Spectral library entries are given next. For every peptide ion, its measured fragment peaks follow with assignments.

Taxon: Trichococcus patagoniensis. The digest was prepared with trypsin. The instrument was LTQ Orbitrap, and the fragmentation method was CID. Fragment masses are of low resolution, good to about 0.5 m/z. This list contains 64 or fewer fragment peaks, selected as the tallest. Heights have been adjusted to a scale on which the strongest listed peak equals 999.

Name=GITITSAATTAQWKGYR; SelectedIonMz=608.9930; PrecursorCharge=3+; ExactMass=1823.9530
(254.0,20);
(269.7,13);
(271.9,27);
(339.0,59);
(339.8,11);
(356.9,16);
(367.0,73);
(384.8,52);
(419.3,30) <y6^2+>;
(454.7,27) <y7^2+>;
(468.1,50);
(486.0,40);
(489.4,12);
(505.5,17);
(545.5,25);
(546.4,353);
(547.2,12);
(551.5,156);
(552.4,219) <y15^3+>;
(553.5,16);
(554.5,24);
(555.3,31) <b6-H2O>;
(555.9,67) <y9^2+>;
(568.0,14);
(573.1,28);
(574.6,14);
(591.3,144) <y10^2+>;
(595.6,18);
(596.4,33);
(597.1,184);
(598.2,12);
(603.1,11);
(626.3,34) <b7-H2O>;
(627.0,114) <y11^2+>;
(644.0,25);
(661.2,24);
(670.4,288) <y12^2+>;
(671.5,11);
(709.4,11);
(711.8,31) <y13-H2O^2+>;
(715.0,26);
(718.4,15);
(721.0,999) <y13^2+>;
(722.1,37);
(723.0,19);
(733.6,110);
(734.4,99);
(756.5,12);
(768.1,13);
(777.3,580) <y14^2+>;
(778.0,307);
(779.1,21);
(817.8,23);
(819.1,29) <y15-H2O^2+>;
(826.7,294);
(827.4,229);
(828.1,871) <y15^2+>;
(829.6,12);
(832.5,11);
(837.5,11);
(847.4,11);
(861.3,23);
(1110.4,21) <y9>;
(1181.5,16)
Estimated confidence: 99%

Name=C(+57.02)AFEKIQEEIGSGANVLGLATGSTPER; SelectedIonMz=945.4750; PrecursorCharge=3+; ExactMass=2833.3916
(534.4,167);
(553.1,191);
(554.5,107);
(646.2,295) <y6>;
(647.0,133) <y6 M+1>;
(648.8,118);
(662.2,198);
(684.2,224);
(715.4,110);
(725.6,103) <b13^2+>;
(737.5,330);
(764.1,173);
(769.0,380);
(773.7,120);
(775.2,116);
(785.4,138);
(817.7,187);
(822.8,117);
(830.1,169);
(834.7,140);
(856.5,149);
(866.4,178);
(867.3,220) <b16^2+>;
(914.3,296);
(919.7,149);
(923.4,408);
(927.5,519);
(933.4,817);
(952.8,318) <b18^2+>;
(962.3,194);
(966.6,129);
(980.3,122);
(988.6,191) <y10>;
(1009.0,319) <b19^2+>;
(1025.4,108);
(1034.8,109);
(1043.5,153) <y21^2+>;
(1044.4,450) <b20^2+>;
(1060.5,191);
(1094.7,387);
(1095.3,285) <b21^2+>;
(1101.4,264);
(1114.2,152);
(1123.2,999);
(1123.8,534) <b22^2+>;
(1132.8,103);
(1135.4,168) <b9>;
(1152.9,334);
(1157.7,585);
(1166.9,332) <b23^2+>;
(1183.5,204);
(1199.9,287);
(1203.5,205);
(1208.4,167);
(1217.2,730);
(1223.3,185);
(1240.5,131);
(1248.7,158) <b10>;
(1293.1,143);
(1296.6,265);
(1321.4,116);
(1330.0,224);
(1330.9,164);
(1520.6,188) <b14>
Estimated confidence: 99%

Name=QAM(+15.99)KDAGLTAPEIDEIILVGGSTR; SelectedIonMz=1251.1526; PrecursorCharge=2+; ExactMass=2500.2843
(458.3,19);
(477.3,22) <y5>;
(573.0,47) <b5-NH3>;
(576.1,17) <y6>;
(654.8,34);
(689.4,53) <y7>;
(690.4,21) <y7 M+1>;
(751.3,22);
(802.2,46) <y8>;
(804.6,33);
(814.0,38);
(833.2,32);
(881.5,20);
(897.2,21);
(905.0,45);
(914.4,18) <b9-H2O>;
(915.4,18);
(916.2,20);
(921.8,38);
(950.3,37);
(968.4,51);
(985.1,49);
(986.3,119) <b10-NH3>;
(1003.3,56) <b10>;
(1044.5,101) <y10>;
(1128.5,37);
(1147.7,26);
(1151.5,38) <y22^2+>;
(1159.5,28) <y11>;
(1202.0,23);
(1209.1,45);
(1210.4,999);
(1211.2,327);
(1219.2,217);
(1224.8,28);
(1231.3,21);
(1233.2,442);
(1234.0,205);
(1234.7,30);
(1242.3,68);
(1243.1,25);
(1273.4,25);
(1376.9,25);
(1401.7,23) <y13>;
(1432.7,41);
(1440.0,30);
(1440.7,87) <b14-NH3>;
(1441.7,31) <b14-NH3 M+1>;
(1456.3,30);
(1498.7,403) <y14>;
(1499.7,35) <y14 M+1>;
(1507.6,26);
(1569.5,119) <b15-NH3 or y15>;
(1652.6,24);
(1670.4,64);
(1681.6,29) <b16-H2O>;
(1768.5,18);
(1784.7,38) <a17>;
(1794.9,39) <b17-H2O>;
(1795.6,19);
(1841.9,72);
(1912.0,32) <y19>;
(1944.0,21);
(1960.3,32)
Estimated confidence: 99%

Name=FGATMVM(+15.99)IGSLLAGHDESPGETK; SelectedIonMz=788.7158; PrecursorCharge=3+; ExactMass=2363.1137
(413.4,47);
(489.8,156);
(507.8,67);
(531.3,51) <y5>;
(549.2,56);
(564.3,67) <y11^2+>;
(589.3,41) <b6-H2O>;
(607.1,106) <b6>;
(608.2,68);
(663.5,57);
(672.5,69);
(697.6,92);
(698.2,76);
(712.5,61);
(714.5,181);
(715.4,113);
(720.7,118) <y14^2+ or y21^3+>;
(721.8,59);
(743.4,84);
(749.1,58);
(749.7,331) <y15^2+>;
(750.4,45);
(761.4,215);
(762.4,82);
(767.6,75);
(771.2,153);
(776.7,151);
(777.8,41);
(805.8,102) <y16^2+>;
(806.5,70);
(847.7,81);
(867.1,51);
(869.0,48);
(870.4,72);
(874.4,41);
(879.2,220);
(879.9,375) <y17^2+>;
(880.5,339);
(917.8,67);
(920.1,61);
(924.4,51) <b9>;
(928.9,999) <y18^2+>;
(929.6,780);
(961.7,142);
(962.4,145);
(963.3,57);
(964.2,41);
(994.5,224) <y19^2+ or b20^2+>;
(995.4,456);
(1018.5,41);
(1045.1,619) <y20^2+>;
(1046.0,358);
(1050.3,82) <b21-H2O^2+>;
(1059.0,62) <b21^2+>;
(1072.6,50);
(1075.6,104);
(1078.9,46);
(1080.7,57) <y21^2+>;
(1100.4,68);
(1109.1,65) <y22^2+>;
(1127.2,125);
(1128.2,52);
(1219.5,51) <b12-H2O>;
(1471.5,84)
Estimated confidence: 99%